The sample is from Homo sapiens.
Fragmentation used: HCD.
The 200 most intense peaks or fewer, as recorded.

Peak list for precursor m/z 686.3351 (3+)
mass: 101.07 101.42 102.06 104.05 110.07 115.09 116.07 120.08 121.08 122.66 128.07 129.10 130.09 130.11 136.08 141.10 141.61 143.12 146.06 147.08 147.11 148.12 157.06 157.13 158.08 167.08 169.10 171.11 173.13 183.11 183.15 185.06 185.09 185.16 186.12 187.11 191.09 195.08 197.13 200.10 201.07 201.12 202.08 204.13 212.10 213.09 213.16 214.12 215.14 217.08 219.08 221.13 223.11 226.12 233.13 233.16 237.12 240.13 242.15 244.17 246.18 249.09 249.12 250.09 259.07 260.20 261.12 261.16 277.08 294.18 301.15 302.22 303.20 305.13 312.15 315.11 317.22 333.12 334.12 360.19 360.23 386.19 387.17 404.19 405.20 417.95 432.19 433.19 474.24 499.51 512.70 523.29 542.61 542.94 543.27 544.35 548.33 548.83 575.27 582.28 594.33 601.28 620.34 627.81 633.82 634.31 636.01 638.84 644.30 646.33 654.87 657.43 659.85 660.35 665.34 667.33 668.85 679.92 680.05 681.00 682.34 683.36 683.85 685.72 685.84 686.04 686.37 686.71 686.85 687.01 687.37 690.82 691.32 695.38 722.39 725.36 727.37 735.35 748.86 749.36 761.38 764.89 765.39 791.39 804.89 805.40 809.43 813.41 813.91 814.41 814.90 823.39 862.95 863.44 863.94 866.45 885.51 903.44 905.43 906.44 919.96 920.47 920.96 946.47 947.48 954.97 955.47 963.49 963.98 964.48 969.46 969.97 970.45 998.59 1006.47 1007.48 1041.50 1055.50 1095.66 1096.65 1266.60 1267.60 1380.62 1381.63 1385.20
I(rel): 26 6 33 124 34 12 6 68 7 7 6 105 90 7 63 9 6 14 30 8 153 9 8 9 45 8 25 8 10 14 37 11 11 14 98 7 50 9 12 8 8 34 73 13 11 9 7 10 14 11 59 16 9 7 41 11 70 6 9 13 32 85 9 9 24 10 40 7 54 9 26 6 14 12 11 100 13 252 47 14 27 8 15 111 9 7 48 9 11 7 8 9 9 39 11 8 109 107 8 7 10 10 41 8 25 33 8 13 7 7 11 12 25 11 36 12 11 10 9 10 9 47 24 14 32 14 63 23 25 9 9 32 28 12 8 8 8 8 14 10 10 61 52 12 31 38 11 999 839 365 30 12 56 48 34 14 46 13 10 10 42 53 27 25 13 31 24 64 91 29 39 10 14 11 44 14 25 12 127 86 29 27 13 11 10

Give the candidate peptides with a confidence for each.
MSNVPYVMNRGSTPYGGVK 99%

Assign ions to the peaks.
immonium M (104.05), y1-H2O+ (129.10), y1-NH3+ (130.09), y1-H2O+ M+1 (130.11), immonium Y (136.08), y1+ (147.11), y1+ M+1 (148.12), int(NV-CO) (186.12), a2+ (191.09), int(VP) (197.13), b2-H2O+ (201.07), int(SN) (202.08), int(NV) (214.12), b2+ (219.08), int(PY-CO) (233.13), y2+ (246.18), int(PY) (261.12), int(SNV) (301.15), y3+ (303.20), a3+ (305.13), b3-H2O+ (315.11), b3+ (333.12), b3+ M+1 (334.12), y4+ (360.23), a4+ (404.19), a4+ M+1 (405.20), b4+ (432.19), b4+ M+1 (433.19), y5+ (523.29), y6+ (620.34), y12++ (633.82), y12++ M+1 (634.31), y13++ (683.36), y14++ (764.89), y14++ M+1 (765.39), y8-NH3+ (791.39), y15-NH3++ (804.89), y15-NH3++ M+1 (805.40), y15++ (813.41), y15++ M+1 (813.91), y15++ M+2 (814.41), y16++ (862.95), y16++ M+1 (863.44), y16++ M+2 (863.94), y17++ (919.96), y17++ M+1 (920.47), y18-NH3++ (954.97), y18-NH3++ M+1 (955.47), y18++ (963.49), y18++ M+1 (963.98), y18++ M+2 (964.48)

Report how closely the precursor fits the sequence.
The mass error is -1.7 ppm, as the calculated m/z is 686.3363.

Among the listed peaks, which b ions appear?
b2, b3 and b4.

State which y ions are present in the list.
y1, y2, y3, y4, y5, y6, y12, y13, y14, y15, y16, y17 and y18.